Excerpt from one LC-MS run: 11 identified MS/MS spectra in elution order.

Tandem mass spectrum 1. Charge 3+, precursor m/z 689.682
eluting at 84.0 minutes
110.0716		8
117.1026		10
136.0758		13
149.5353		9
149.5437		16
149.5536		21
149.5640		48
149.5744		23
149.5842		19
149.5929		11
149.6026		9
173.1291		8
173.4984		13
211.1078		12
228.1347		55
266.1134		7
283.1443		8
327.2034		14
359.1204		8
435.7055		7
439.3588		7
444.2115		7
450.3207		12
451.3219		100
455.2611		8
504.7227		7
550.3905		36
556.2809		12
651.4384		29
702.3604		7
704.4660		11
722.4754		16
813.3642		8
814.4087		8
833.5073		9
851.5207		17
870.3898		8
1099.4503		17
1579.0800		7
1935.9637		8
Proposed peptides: {"VQVQDNEGC[Carbamidomethyl]SVEATVK[TMTpro]": "almost certain, 99%"}
Fragment assignments: b2-17 211.1078, b2 228.1347, b3 327.2034, DNE internal 359.1204, y1 451.3219, b4 455.2611, y2 550.3905, y3 651.4384, y4-18 704.4660, y4 722.4754, y5-18 833.5073, y5 851.5207, b8 870.3898, b10-18 1099.4503

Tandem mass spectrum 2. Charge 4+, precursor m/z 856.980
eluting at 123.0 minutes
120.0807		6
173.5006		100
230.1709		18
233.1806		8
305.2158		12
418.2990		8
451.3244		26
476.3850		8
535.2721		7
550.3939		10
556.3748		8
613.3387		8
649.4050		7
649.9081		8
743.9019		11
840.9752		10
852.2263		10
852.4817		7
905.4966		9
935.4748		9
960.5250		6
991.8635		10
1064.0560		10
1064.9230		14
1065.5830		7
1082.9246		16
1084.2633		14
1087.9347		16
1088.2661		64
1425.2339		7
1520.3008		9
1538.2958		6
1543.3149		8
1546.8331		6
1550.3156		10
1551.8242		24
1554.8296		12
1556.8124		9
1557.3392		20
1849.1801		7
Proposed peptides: {"[TMTpro]-IEENSLK[TMTpro]EEESTEGEK[TMTpro]EVK[TMTpro] with an M+1 precursor": "highly likely, 90%"}
Fragment assignments: tag ion 305.2158, b1 418.2990, y1 451.3244, y2 550.3939, y4^2 556.3748, y6^2 649.4050, y6^2+i 649.9081, b9^2 840.9752, precursor-18^4 852.2263, precursor-17^4 852.4817, b10^2 905.4966, b18^3 991.8635, b13^2 1064.0560

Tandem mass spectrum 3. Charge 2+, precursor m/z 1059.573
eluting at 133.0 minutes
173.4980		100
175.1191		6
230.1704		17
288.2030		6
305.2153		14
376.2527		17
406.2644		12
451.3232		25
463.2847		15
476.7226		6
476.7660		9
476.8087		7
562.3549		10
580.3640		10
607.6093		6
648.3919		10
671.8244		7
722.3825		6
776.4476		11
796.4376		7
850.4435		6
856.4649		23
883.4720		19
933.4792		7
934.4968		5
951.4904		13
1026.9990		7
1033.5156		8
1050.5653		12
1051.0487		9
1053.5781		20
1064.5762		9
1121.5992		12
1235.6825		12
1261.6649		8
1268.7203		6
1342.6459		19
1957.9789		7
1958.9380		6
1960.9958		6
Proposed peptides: {"[TMTpro]-ASVC[Carbamidomethyl]QTIGISSEEK[TMTpro] with an M+1 precursor": "almost certain, 99%"}
Fragment assignments: tag ion 305.2153, b1 376.2527, y1 451.3232, b2 463.2847, b3 562.3549, y2 580.3640, b4 722.3825, y4 796.4376, b5 850.4435, y5 883.4720, b6-18 933.4792, b6 951.4904, precursor-17^2 1050.5653, y7 1053.5781, b7 1064.5762, b8 1121.5992

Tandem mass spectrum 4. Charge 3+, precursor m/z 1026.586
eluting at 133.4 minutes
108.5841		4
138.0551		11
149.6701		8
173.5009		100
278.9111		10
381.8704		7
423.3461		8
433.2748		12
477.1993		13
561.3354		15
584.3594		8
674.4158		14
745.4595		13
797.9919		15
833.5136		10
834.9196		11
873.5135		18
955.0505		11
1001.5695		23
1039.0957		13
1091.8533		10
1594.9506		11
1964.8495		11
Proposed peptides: {"[TMTpro]-QQLAQQPAN[Deamidated]GAAPLK[TMTpro]EDAVSK[TMTpro]": "highly likely, 90%"}
Fragment assignments: b1 433.2748, b2 561.3354, b3 674.4158, b4 745.4595, y9^2 797.9919, y10^2 833.5136, b5 873.5135, y13^2 955.0505, b6 1001.5695, y15^2 1039.0957, y9 1594.9506

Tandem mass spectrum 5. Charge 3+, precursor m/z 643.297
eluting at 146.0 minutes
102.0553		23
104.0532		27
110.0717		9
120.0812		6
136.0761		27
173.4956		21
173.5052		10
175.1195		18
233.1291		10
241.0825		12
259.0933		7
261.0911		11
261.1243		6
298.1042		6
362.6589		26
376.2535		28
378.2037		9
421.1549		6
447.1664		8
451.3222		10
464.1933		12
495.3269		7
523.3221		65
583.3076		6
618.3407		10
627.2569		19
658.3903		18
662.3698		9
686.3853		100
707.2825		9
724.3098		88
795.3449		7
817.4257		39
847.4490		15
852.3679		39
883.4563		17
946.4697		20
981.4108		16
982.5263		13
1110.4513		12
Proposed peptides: {"[TMTpro]-AFYMEEGAPYC[Carbamidomethyl]ER with an M+1 precursor": "almost certain, 99%"}
Fragment assignments: imm(E) 102.0553, imm(M) 104.0532, imm(F) 120.0812, imm(Y) 136.0761, y1 175.1195, PY-28 internal 233.1291, EE-18 internal 241.0825, EE internal 259.0933, ME internal 261.0911, PY internal 261.1243, y5^2 362.6589, b1 376.2535, PYC[Carbamidomethyl] internal 421.1549, y3-17 447.1664, y3 464.1933, a2 495.3269, b2 523.3221, y4 627.2569, a3 658.3903, b3 686.3853, y5-17 707.2825, y5 724.3098, y6 795.3449, b4 817.4257, y7 852.3679, b5 946.4697, y8 981.4108, y9 1110.4513

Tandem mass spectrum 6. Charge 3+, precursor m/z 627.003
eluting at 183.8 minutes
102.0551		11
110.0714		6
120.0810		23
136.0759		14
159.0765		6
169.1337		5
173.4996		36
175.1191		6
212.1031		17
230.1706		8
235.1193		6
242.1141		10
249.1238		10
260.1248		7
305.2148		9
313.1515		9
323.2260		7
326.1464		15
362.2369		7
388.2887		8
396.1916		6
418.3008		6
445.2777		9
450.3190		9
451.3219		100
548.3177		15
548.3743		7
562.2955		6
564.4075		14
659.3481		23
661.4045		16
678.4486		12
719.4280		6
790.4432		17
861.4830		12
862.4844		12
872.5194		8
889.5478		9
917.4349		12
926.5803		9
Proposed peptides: {"[TMTpro]-GWLEAVEEPTQTGR with an M+2 precursor": "highly likely, 90%"}
Fragment assignments: imm(E) 102.0551, y1 175.1191, tag ion 305.2148, b1 362.2369, b2 548.3177, y5 562.2955, y6 659.3481, b3 661.4045, b4 790.4432, b5 861.4830, b5+i 862.4844, y8 917.4349

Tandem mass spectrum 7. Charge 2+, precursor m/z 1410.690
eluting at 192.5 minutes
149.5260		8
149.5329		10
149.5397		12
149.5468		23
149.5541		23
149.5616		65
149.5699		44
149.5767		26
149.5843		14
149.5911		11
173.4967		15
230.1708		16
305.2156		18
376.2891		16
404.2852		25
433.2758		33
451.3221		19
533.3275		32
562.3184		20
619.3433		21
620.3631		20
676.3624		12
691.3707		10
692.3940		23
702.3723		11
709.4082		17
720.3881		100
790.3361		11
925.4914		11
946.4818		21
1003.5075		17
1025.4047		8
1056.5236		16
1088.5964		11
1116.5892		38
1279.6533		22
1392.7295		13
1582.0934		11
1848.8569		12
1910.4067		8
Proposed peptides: {"[TMTpro]-VESPGTYQQDPWAMTDEEK[TMTpro] with an M+1 precursor": "highly likely, 85%"}
Fragment assignments: tag ion 305.2156, a1 376.2891, b1 404.2852, y1 451.3221, b2 533.3275, b3 620.3631, y3 709.4082, y5 925.4914, y6 1056.5236

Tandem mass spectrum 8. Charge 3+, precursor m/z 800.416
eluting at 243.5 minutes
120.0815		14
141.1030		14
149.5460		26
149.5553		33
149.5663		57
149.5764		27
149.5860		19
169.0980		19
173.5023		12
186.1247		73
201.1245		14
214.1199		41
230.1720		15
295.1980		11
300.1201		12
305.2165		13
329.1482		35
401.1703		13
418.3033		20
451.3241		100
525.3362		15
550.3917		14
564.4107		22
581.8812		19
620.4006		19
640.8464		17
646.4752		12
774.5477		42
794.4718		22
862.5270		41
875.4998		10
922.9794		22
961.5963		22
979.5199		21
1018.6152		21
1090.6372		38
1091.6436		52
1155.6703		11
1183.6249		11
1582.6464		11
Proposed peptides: {"NVDLLSDMVQEHDEPILK[TMTpro]": "almost certain, 99%"}
Fragment assignments: a2 186.1247, b2 214.1199, tag ion 305.2165, b3 329.1482, y1 451.3241, y2 564.4107, y4 774.5477, y13^2 922.9794, y14^2 979.5199, y6 1018.6152, y7 1155.6703

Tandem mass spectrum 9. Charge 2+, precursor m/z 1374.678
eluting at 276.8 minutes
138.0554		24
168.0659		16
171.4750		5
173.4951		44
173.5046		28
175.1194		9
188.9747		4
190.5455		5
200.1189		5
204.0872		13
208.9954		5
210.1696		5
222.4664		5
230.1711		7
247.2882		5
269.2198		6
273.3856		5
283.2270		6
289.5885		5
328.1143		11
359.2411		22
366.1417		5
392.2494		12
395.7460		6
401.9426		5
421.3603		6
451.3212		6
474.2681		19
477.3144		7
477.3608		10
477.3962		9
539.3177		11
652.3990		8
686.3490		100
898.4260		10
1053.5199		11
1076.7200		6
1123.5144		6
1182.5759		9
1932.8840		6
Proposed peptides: {"[TMTpro]-SFLGNDDIGNLDGQVPDPDDLAR with an M+1 precursor": "highly likely, 90%"}
Fragment assignments: y1 175.1194, DPD internal 328.1143, y3 359.2411, b1 392.2494, y4 474.2681, b2 539.3177, b3 652.3990, y6 686.3490, y8 898.4260, b7 1053.5199, y11 1182.5759

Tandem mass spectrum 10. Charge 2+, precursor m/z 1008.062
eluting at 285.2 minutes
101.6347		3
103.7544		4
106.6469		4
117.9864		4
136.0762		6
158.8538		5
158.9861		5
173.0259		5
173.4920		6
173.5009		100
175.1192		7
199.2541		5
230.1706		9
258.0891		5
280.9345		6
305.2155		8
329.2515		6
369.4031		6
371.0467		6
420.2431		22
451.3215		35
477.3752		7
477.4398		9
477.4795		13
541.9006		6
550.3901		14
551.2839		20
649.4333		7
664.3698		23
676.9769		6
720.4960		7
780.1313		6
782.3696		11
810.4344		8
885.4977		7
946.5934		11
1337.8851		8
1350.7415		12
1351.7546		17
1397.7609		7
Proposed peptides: {"[TMTpro]-DMLPC[Carbamidomethyl]FPEGLVK[TMTpro] with an M+1 precursor": "almost certain, 99%"}
Fragment assignments: tag ion 305.2155, b1 420.2431, y1 451.3215, y2 550.3901, b2 551.2839, b3 664.3698, y4 720.4960, y6 946.5934, y9 1350.7415, y9+i 1351.7546

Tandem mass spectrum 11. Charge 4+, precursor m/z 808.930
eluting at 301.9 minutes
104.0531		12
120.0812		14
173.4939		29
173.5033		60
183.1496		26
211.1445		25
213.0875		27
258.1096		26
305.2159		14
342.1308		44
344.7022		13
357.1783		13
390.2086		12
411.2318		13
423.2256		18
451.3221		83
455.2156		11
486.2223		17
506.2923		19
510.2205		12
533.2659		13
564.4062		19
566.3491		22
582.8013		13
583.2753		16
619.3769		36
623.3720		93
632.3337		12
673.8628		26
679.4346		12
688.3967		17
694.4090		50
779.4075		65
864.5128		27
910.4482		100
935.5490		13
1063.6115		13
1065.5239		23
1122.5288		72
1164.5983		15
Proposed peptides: {"[TMTpro]-SNIC[Carbamidomethyl]MPDPLLTPAPEDIQAGLAGDK[TMTpro] with an M+1 precursor": "almost certain, 99%"}
Fragment assignments: imm(M) 104.0531, PL-28 internal 183.1496, PL internal 211.1445, PD internal 213.0875, tag ion 305.2159, PED internal 342.1308, DIQ internal 357.1783, PDPL internal 423.2256, y1 451.3221, PEDI internal 455.2156, EDIQ internal 486.2223, b2 506.2923, PAPED internal 510.2205, y2 566.3491, PEDIQ internal 583.2753, b3 619.3769, y3 623.3720, y4 694.4090, b4 779.4075, y6 864.5128, b5 910.4482, y7 935.5490, y8 1063.6115, b7 1122.5288

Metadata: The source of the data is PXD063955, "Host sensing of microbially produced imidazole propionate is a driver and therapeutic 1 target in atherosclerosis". Source species: Mus musculus. Protease used: trypsin. The instrument in this experiment was Orbitrap Fusion; ions were fragmented by HCD.